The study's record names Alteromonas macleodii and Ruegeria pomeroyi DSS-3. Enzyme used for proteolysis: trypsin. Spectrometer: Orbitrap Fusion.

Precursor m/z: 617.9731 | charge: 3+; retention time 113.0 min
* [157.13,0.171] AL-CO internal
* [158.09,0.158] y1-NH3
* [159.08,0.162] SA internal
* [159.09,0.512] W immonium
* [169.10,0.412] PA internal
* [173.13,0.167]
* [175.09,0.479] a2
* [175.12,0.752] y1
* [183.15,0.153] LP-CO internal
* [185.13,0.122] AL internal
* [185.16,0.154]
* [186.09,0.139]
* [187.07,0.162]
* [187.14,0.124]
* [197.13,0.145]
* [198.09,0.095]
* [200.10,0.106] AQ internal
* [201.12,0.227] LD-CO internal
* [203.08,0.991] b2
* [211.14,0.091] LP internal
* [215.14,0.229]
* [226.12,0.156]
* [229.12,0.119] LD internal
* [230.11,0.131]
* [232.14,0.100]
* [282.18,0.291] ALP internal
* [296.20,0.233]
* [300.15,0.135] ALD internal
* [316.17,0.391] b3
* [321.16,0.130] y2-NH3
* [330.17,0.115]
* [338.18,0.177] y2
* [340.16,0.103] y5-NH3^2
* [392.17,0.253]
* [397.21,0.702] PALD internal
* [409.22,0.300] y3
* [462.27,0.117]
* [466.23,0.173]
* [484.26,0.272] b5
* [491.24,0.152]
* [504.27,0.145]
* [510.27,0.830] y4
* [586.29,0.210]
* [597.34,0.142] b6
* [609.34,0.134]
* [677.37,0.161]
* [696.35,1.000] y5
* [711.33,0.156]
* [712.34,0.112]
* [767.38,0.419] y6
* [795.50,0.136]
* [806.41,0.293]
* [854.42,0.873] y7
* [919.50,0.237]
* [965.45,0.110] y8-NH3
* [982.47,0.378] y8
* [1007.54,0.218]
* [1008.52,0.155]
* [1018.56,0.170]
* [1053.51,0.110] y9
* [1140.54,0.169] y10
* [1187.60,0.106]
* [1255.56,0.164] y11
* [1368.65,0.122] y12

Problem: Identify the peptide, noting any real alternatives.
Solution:
- MALPALDSAQSAWTAYR [very high]